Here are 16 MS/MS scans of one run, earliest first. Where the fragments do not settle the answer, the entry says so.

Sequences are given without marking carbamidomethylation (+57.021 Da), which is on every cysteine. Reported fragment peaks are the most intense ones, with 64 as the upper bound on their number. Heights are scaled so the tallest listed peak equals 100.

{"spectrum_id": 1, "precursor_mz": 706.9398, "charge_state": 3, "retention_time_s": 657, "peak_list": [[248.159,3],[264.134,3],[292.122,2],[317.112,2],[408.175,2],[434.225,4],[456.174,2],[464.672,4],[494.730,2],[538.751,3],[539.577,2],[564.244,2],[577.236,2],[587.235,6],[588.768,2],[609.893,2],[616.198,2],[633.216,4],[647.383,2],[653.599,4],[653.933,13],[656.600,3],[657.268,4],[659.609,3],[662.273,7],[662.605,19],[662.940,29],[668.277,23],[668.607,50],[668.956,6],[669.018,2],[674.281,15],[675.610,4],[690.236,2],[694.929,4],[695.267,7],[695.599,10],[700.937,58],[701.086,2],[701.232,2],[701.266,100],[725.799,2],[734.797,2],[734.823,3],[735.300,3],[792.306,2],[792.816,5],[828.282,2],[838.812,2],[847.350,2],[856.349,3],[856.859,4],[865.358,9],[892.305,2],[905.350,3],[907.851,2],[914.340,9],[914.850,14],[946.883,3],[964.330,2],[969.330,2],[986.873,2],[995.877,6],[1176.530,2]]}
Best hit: QYDEDGHTS(ph)EEKEGDATK (0.65); QYDEDGHT(ph)SEEKEGDATK (0.20); QYDEDGHTSEEKEGDAT(ph)K (0.15)
The doubt is over which residue is modified.
Measured neutral mass: 2117.798 Da
Fragment matches (top candidate):
701.266	precursor-NH3+++
700.937	precursor-H2O+++
674.281	precursor-H3PO4+++
914.850	y16++ isotope
914.340	y16++
865.358	y16-H3PO4++
995.877	y17++
587.235	y10++
434.225	y4
633.216	b5-H2O
464.672	b8-H2O++
248.159	y2
905.350	y16-H2O++
735.300	y13++ isotope
946.883	y17-H3PO4++
264.134	a2
734.797	y13++
792.306	y14++
588.768	y11-H3PO4++
292.122	b2
828.282	b7-NH3
690.236	b6-H2O
892.305	b15-NH3++
494.730	y9-H2O++
725.799	y13-H2O++
1176.530	y11-H3PO4
986.873	b17++

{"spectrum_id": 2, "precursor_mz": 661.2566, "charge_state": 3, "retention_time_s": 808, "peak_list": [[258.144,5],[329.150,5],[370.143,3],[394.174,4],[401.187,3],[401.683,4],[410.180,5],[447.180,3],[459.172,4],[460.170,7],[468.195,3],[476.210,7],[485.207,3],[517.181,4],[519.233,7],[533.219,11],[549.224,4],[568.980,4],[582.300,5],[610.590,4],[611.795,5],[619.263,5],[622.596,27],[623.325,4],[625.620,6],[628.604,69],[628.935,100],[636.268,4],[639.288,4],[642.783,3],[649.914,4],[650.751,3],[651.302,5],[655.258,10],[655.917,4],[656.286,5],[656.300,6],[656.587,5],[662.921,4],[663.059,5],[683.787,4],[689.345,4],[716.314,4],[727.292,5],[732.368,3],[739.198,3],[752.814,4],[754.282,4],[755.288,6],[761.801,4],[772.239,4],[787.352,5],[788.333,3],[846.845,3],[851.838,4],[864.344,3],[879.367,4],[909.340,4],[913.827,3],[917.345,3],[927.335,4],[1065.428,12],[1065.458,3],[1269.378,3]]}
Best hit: RHQYSDYDYHS(ph)SSEK (0.35); RHQYSDYDYHSS(ph)SEK (0.25); RHQYSDYDYHSSS(ph)EK (0.25)
The doubt is over which residue is modified.
Measured neutral mass: 1980.748 Da
Fragment matches (top candidate):
628.935	precursor-H3PO4+++ isotope
628.604	precursor-H3PO4+++
1065.428	b8
533.219	b8++
655.258	precursor-H2O+++
519.233	y5-H3PO4
656.300	y6-H3PO4
258.144	y2-H2O
787.352	b6
410.180	y7-H3PO4++
459.172	y7++
909.340	b14-H2O++
549.224	y9-H3PO4++
394.174	b6++
754.282	y6
917.345	y7
864.344	y14-H3PO4++

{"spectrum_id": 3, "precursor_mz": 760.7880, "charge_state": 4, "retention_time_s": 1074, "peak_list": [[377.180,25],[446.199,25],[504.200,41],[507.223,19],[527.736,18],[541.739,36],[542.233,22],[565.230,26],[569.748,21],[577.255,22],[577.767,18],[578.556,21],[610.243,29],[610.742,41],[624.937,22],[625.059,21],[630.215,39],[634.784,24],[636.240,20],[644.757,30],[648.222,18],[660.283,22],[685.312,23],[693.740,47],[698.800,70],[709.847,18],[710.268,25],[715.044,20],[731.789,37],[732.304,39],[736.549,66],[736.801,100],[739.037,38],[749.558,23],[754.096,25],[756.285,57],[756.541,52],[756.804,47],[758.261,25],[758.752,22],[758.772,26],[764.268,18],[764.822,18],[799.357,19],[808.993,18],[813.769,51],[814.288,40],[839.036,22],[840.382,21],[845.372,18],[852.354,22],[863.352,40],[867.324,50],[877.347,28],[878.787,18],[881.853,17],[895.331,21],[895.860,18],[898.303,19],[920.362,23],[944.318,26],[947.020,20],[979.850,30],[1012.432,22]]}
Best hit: SPEGPREEEAAGGEEES(ph)PDSS(ph)PHGEASR (0.45); SPEGPREEEAAGGEEES(ph)PDSSPHGEAS(ph)R (0.30); SPEGPREEEAAGGEEES(ph)PDS(ph)SPHGEASR (0.05)
The doubt is over which residue is modified.
Measured neutral mass: 3039.123 Da
Fragment matches (top candidate):
698.800	b14++
756.285	precursor-H2O++++
756.541	precursor-NH3++++
813.769	y14-H2O++
693.740	y12++
504.200	y9++
610.742	y11++ isotope
739.037	y27++++
541.739	b10++
644.757	y12-H3PO4++
979.850	y18++
610.243	y11++
944.318	y17++
377.180	b7++
758.261	y13++
920.362	y8
577.255	b11++
895.331	y17-H3PO4++
878.787	y15-NH3++

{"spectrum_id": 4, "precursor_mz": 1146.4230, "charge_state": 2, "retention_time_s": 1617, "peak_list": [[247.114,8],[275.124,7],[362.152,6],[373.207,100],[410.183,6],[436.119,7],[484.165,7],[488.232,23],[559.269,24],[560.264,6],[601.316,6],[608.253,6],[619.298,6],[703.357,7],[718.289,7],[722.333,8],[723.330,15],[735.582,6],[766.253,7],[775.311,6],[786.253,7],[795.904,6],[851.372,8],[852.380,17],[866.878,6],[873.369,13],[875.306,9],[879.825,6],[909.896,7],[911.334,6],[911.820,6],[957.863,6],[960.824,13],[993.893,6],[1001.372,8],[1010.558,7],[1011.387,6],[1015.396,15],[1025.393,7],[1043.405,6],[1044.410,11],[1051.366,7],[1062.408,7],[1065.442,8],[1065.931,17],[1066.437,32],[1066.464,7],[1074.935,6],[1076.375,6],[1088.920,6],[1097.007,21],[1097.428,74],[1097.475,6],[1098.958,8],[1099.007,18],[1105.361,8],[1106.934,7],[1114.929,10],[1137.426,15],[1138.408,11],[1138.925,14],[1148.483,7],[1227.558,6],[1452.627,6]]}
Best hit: M(ox)DDDSYSHHS(ph)GLEYADPEK (0.85); M(ox)DDDSYS(ph)HHSGLEYADPEK (0.10)
The doubt is over which residue is modified.
Mods: oxidation on M1 and phosphorylation on S10 | Measured neutral mass: 2290.831 Da
Fragment matches (top candidate):
373.207	y3
1097.428	precursor-H3PO4++
559.269	y5
488.232	y4
1015.396	y17++
1137.426	precursor-H2O++
722.333	y6
851.372	y7
766.253	b7-CH4SO
911.334	b16-H3PO4++
1227.558	y11-H3PO4
957.863	y16++
362.152	int(SHH)
775.311	y13++

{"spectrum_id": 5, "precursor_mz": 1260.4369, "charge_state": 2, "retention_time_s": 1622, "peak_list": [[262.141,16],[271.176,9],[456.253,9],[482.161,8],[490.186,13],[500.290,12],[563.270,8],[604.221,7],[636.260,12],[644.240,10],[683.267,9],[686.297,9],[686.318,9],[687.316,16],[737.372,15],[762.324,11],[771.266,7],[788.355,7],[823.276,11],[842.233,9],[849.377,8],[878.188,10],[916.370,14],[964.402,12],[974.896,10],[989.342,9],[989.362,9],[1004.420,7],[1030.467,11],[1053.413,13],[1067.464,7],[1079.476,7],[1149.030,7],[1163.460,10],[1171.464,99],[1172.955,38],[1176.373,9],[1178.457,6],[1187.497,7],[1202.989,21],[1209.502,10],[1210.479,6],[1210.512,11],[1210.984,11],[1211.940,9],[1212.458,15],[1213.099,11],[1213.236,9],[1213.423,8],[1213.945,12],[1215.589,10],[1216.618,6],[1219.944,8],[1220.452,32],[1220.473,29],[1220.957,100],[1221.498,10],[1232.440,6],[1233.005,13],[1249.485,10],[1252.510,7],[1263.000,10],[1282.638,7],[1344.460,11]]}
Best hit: LRGEDDYNMDENEAES(ph)ET(ph)DK (0.90)
Mods: phosphorylation on S16 and phosphorylation on T18 | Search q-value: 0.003 | Measured neutral mass: 2518.859 Da
Fragment matches:
262.141	y2
1210.512	b10 isotope
1209.502	b10
686.318	b6
456.253	b4
849.377	b7
1213.423	y10-H3PO4

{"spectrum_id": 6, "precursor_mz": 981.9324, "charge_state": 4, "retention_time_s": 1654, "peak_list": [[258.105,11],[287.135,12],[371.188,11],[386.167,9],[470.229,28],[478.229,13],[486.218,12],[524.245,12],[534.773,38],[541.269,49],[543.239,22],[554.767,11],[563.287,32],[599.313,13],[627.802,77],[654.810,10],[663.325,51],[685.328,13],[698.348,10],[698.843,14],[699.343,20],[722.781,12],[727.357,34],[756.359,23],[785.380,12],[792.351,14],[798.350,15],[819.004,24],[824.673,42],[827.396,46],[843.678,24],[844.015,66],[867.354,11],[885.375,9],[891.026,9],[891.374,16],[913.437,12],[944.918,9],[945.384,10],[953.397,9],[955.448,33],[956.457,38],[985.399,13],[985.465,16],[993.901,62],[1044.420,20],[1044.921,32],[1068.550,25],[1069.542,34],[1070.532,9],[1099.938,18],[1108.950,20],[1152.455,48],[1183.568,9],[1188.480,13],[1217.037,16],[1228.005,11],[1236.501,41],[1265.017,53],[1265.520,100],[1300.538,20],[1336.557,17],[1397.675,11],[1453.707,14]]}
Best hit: AAAGAQASQAQLGEAAGPASETPAGTESPHSS(ph)ASPCQEHK (0.30); AAAGAQASQAQLGEAAGPASETPAGTESPHS(ph)SASPCQEHK (0.25); AAAGAQASQAQLGEAAGPASETPAGTESPHSSAS(ph)PCQEHK (0.25); AAAGAQASQAQLGEAAGPASETPAGTES(ph)PHSSASPCQEHK (0.10)
The doubt is over which residue is modified.
Measured neutral mass: 3923.700 Da
Fragment matches (top candidate):
1265.520	y24++ isotope
844.015	y24+++ isotope
993.901	y18++
1265.017	y24++
541.269	b7
1152.455	y21++
827.396	b10
824.673	y23+++
1236.501	y23++
956.457	b11 isotope
955.448	b11
1044.921	y19++ isotope
470.229	b6
1068.550	b12
843.678	y24+++
756.359	b9
543.239	int(PAGTES)
1044.420	y19++
1108.950	y20++
1300.538	y25++
1099.938	y20-H2O++
798.350	y6
1453.707	b17
985.399	y18-NH3++
287.135	int(QAS)
486.218	int(PASET)
722.781	y12++
524.245	b7-NH3
867.354	y25+++
258.105	int(QE)
371.188	int(LGEA)
1228.005	y23-NH3++
945.384	y17++
891.026	y26+++
944.918	y18-H3PO4++
885.375	y7

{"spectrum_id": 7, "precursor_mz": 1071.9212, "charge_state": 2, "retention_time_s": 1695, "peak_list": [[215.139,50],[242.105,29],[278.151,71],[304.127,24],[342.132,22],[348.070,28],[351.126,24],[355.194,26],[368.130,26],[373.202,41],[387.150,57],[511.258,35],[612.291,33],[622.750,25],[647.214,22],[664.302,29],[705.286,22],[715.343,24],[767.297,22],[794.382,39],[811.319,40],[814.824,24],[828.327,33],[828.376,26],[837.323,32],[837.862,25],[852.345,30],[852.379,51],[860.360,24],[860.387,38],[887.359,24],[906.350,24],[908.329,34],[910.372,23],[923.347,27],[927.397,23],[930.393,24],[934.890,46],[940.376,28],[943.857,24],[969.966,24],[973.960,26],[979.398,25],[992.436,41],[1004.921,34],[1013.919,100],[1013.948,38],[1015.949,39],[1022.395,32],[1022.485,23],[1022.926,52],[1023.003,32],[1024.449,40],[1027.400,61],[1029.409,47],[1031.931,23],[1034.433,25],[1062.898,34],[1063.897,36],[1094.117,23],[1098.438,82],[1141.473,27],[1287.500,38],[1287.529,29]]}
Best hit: SATLS(ph)STESTASEM(ox)QEEMK (0.30); SATLSSTES(ph)TASEM(ox)QEEMK (0.25); SATLSST(ph)ESTASEM(ox)QEEMK (0.15); SATLSS(ph)TESTASEM(ox)QEEMK (0.15)
The doubt is over which residue is modified.
Measured neutral mass: 2141.828 Da
Fragment matches (top candidate):
1098.438	y9
278.151	y2
1027.400	y8
387.150	int(QEE)
1022.926	precursor-H3PO4++
373.202	b4
811.319	y6
1062.898	precursor-H2O++
664.302	y5
940.376	y7
923.347	y7-NH3
355.194	b4-H2O
979.398	y18-H3PO4++
1034.433	y9-CH4SO

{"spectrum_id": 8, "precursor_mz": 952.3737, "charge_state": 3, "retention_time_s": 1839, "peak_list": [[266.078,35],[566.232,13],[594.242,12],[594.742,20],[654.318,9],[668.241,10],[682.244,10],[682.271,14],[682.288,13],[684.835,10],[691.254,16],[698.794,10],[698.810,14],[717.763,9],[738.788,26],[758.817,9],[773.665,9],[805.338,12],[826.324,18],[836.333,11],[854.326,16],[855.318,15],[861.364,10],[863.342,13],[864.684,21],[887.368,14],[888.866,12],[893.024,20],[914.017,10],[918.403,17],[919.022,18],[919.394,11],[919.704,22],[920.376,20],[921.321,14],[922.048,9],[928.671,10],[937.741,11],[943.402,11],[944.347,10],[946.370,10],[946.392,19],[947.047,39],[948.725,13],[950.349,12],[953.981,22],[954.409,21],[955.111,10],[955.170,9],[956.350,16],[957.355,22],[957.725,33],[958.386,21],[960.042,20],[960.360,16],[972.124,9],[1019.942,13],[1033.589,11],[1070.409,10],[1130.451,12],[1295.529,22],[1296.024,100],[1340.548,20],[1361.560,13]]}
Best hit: not identified
Measured neutral mass: 2854.099 Da

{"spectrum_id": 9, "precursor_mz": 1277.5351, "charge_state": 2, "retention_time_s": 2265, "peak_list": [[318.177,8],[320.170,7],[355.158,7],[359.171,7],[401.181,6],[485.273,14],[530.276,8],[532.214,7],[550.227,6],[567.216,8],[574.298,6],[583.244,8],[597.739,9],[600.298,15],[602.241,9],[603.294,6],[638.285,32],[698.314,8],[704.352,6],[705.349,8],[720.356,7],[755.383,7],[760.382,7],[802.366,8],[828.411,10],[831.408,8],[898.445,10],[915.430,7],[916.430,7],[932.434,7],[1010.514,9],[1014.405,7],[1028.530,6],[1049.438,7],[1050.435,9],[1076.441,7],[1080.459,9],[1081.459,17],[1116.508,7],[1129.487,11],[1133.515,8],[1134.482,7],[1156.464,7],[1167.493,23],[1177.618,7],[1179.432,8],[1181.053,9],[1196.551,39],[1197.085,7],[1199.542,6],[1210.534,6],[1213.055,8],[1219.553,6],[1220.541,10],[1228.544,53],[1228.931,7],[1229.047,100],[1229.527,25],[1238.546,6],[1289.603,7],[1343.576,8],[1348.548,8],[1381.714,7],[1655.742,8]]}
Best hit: S(ph)LSKSDSDLLTCSPTEDATM(ox)GSR (0.60); SLSKS(ph)DSDLLTCSPTEDATM(ox)GSR (0.15); SLS(ph)KSDSDLLTCSPTEDATM(ox)GSR (0.10)
The doubt is over which residue is modified.
Measured neutral mass: 2553.056 Da
Fragment matches (top candidate):
1229.047	precursor-H3PO4++ isotope
1228.544	precursor-H3PO4++
638.285	y6
1167.493	y11
600.298	b6-H3PO4
485.273	b5-H3PO4
1080.459	y10
583.244	b5
802.366	b8-H3PO4
1289.603	b12-H3PO4
916.430	b9-H3PO4 isotope
915.430	b9-H3PO4
574.298	y6-CH4SO
1210.534	b11-NH3
550.227	y5-NH3
1028.530	b10-H3PO4

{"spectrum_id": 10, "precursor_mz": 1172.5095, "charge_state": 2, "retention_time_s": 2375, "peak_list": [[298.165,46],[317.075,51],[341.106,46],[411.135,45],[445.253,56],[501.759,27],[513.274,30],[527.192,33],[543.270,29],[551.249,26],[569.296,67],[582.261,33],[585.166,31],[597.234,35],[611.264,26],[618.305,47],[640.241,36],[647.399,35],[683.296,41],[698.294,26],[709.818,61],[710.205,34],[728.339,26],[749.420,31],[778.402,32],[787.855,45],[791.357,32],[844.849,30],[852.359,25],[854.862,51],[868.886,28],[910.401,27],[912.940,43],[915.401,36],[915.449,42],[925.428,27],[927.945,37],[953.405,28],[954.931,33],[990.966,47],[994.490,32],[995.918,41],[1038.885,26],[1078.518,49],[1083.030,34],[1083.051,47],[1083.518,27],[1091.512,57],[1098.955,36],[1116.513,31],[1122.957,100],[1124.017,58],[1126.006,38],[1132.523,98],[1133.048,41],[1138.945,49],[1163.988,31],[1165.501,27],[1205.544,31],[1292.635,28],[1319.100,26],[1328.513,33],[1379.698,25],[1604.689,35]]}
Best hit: HGSM(ox)VSLVS(ph)GASGYSATSTSSFK (0.50); HGSM(ox)VSLVSGAS(ph)GYSATSTSSFK (0.10); HGS(ph)M(ox)VSLVSGASGYSATSTSSFK (0.10); HGSM(ox)VSLVSGASGY(ph)SATSTSSFK (0.10)
The doubt is over which residue is modified.
Measured neutral mass: 2343.004 Da
Fragment matches (top candidate):
569.296	y5
709.818	b15-H3PO4++
1078.518	y10
915.449	y9
597.234	b6-H2O
1205.544	y12-NH3
1163.988	precursor-NH3++
844.849	b17++
728.339	b7

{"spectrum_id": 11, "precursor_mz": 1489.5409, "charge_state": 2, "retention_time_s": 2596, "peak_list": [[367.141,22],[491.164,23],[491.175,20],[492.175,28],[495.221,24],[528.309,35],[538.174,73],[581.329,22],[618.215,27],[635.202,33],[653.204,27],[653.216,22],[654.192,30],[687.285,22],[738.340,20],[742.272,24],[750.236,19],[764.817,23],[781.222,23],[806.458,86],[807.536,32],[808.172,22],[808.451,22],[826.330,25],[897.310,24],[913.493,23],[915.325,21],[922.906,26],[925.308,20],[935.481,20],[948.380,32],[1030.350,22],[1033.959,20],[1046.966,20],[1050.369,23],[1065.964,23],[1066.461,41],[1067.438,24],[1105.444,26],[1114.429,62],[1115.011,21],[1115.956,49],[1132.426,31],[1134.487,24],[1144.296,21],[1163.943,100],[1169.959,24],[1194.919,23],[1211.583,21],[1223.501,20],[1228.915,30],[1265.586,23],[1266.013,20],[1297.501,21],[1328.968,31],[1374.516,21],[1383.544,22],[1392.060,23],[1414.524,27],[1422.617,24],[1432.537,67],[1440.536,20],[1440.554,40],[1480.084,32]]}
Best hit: DGDSYDPYDFS(ph)DT(ph)EEEM(ox)PQVHTPK (0.25); DGDSYDPY(ph)DFSDT(ph)EEEM(ox)PQVHTPK (0.10); DGDSYDPY(ph)DFS(ph)DTEEEM(ox)PQVHTPK (0.10)
The doubt is over which residue is modified.
Measured neutral mass: 2977.067 Da
Fragment matches (top candidate):
806.458	y7
538.174	b5
1114.429	y18-H3PO4++
1440.554	precursor-H3PO4++
635.202	b6-H2O
653.204	b6
581.329	y5
1211.583	y10
491.175	int(DPYD)
935.481	y8-H2O

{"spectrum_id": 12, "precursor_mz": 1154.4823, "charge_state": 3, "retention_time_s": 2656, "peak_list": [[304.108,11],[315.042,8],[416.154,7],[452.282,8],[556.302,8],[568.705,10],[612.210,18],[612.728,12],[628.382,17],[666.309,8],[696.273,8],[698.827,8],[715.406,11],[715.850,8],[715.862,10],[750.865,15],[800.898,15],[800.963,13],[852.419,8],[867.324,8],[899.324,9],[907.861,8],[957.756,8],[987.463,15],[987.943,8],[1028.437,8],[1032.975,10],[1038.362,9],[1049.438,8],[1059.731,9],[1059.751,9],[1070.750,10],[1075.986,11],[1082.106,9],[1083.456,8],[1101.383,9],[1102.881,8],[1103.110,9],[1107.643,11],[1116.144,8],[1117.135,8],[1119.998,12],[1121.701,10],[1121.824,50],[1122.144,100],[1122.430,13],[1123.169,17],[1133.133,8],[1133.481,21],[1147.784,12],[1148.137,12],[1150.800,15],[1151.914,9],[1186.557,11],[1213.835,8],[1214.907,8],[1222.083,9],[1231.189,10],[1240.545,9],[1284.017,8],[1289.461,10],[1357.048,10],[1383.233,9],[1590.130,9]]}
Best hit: GVKPVFSIGDEEEYDTDEIDSSSM(ox)S(ph)DDDRK (0.20); GVKPVFSIGDEEEYDTDEIDSSS(ph)M(ox)SDDDRK (0.15); GVKPVFSIGDEEEYDTDEIDSS(ph)SM(ox)SDDDRK (0.15); GVKPVFSIGDEEEYDTDEIDS(ph)SSM(ox)SDDDRK (0.10)
The doubt is over which residue is modified.
Measured neutral mass: 3460.425 Da
Fragment matches (top candidate):
1121.824	precursor-H3PO4+++
612.210	y10++
628.382	b6
1119.998	b20++
715.406	b7
568.705	y9++
1059.751	y27+++
1133.133	precursor-CH4SO+++
556.302	b11-H2O++

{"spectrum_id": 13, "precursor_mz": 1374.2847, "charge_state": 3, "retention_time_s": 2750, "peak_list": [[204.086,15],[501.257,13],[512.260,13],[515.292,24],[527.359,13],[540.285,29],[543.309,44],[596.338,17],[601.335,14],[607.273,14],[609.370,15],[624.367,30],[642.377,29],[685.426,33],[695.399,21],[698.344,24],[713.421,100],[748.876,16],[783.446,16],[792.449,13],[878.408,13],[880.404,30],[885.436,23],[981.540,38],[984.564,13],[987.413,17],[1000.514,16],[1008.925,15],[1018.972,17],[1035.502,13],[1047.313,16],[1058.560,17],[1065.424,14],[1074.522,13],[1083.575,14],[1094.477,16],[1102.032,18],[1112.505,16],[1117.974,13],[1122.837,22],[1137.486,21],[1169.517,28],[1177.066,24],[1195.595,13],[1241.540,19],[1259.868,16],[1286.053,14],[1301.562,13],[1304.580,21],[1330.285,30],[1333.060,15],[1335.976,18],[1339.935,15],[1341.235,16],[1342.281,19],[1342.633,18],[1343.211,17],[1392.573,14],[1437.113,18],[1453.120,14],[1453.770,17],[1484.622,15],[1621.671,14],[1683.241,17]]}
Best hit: no peptide assigned
Measured neutral mass: 4119.832 Da

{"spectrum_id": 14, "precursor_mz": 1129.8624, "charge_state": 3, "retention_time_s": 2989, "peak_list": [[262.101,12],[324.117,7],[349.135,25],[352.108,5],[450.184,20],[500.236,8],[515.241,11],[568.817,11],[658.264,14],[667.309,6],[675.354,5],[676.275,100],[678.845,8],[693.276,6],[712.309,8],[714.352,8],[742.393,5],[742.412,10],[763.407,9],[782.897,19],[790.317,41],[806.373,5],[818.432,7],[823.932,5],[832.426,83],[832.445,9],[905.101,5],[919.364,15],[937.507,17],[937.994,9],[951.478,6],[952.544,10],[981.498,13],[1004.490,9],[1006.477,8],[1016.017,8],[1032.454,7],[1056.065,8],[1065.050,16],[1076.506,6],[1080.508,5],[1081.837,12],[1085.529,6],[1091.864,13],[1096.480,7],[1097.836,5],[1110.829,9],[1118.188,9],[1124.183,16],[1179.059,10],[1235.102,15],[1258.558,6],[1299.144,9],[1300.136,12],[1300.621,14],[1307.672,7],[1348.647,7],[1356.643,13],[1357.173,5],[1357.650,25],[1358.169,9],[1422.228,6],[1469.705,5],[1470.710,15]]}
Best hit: KSPSDVKPLPSPDTDVPLSS(ph)VEIENPETSDQ (0.50); KSPSDVKPLPSPDTDVPLS(ph)SVEIENPETSDQ (0.50)
The doubt is over which residue is modified.
Measured neutral mass: 3386.565 Da
Fragment matches (top candidate):
676.275	y6
832.426	b16++
790.317	y7
349.135	y3
450.184	y4
782.897	b15++
937.507	b18++
1065.050	b21-H3PO4++
1124.183	precursor-NH3+++
1235.102	b23++
919.364	y8
658.264	y6-H2O
1356.643	b25++
262.101	y2
515.241	b5
568.817	b11++
952.544	b9
742.412	b7
1032.454	y9
1307.672	b25-H3PO4++
823.932	b16-NH3++
1469.705	b27++

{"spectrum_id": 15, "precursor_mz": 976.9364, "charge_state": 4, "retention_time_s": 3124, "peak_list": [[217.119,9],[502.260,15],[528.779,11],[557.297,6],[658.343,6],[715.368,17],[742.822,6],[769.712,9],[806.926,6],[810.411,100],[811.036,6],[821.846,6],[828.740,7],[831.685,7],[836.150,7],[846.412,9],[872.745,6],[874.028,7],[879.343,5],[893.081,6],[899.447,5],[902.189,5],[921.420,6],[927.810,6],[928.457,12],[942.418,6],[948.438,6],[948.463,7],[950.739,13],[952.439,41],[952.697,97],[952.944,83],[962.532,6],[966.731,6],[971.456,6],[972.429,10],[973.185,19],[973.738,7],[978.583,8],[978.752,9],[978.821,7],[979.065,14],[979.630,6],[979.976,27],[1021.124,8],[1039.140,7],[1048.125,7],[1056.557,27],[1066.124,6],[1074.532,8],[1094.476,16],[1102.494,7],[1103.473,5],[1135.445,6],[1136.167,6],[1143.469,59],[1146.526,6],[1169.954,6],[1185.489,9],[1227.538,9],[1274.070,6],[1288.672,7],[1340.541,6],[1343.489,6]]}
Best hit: NIS(ph)AGSLGS(ph)LLGHHHGQGAESDPHVTEPLMGGVPETR (0.15); NIS(ph)AGS(ph)LGSLLGHHHGQGAESDPHVTEPLMGGVPETR (0.15); NISAGS(ph)LGS(ph)LLGHHHGQGAESDPHVTEPLMGGVPETR (0.10); NIS(ph)AGSLGSLLGHHHGQGAES(ph)DPHVTEPLMGGVPETR (0.05)
The doubt is over which residue is modified.
Measured neutral mass: 3903.716 Da
Fragment matches (top candidate):
810.411	y15++
952.697	precursor-H3PO4++++ isotope
952.944	precursor-H3PO4++++ 2nd isotope
1143.469	b22++
952.439	precursor-H3PO4++++
1056.557	y10
715.368	y7
1094.476	b22-H3PO4++
502.260	y4
528.779	y10++
972.429	precursor-H2O++++
846.412	y8
658.343	y6

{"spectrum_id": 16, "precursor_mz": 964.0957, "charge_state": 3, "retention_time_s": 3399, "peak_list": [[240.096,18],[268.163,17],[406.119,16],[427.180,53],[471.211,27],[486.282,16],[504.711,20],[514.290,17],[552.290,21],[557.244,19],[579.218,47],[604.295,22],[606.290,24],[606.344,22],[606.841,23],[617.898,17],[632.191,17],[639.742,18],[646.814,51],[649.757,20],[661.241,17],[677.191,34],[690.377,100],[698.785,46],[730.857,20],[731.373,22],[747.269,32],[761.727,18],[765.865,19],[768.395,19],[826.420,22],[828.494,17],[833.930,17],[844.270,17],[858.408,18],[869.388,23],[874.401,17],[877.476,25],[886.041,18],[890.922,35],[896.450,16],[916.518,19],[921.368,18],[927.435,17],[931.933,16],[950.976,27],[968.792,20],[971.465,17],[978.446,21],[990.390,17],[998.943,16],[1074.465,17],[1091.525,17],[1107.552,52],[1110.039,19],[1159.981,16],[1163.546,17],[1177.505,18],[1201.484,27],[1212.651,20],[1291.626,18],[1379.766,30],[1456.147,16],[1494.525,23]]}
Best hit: (pyro)-QPS(ph)WDPS(ph)PVSSTVPAPSPLSAAAVSPSK (0.30); (pyro)-QPS(ph)WDPSPVS(ph)STVPAPSPLSAAAVSPSK (0.10); (pyro)-QPS(ph)WDPSPVSS(ph)TVPAPSPLSAAAVSPSK (0.10)
The doubt is over which residue is modified.
Measured neutral mass: 2889.265 Da
Fragment matches (top candidate):
690.377	y15++
1107.552	y23++
579.218	b5-H3PO4
677.191	b5
1379.766	y15
877.476	y19++
1494.525	b13-NH3
606.841	y13++ isotope
606.344	y13++
514.290	y11++
268.163	int(VPA)

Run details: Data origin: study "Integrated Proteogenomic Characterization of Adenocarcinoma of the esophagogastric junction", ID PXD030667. The material is from Homo sapiens. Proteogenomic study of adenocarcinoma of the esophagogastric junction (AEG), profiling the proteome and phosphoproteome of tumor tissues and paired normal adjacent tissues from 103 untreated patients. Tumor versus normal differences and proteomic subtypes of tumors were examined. The proteins were cleaved with trypsin. Tandem mass spectra were obtained on autoflex.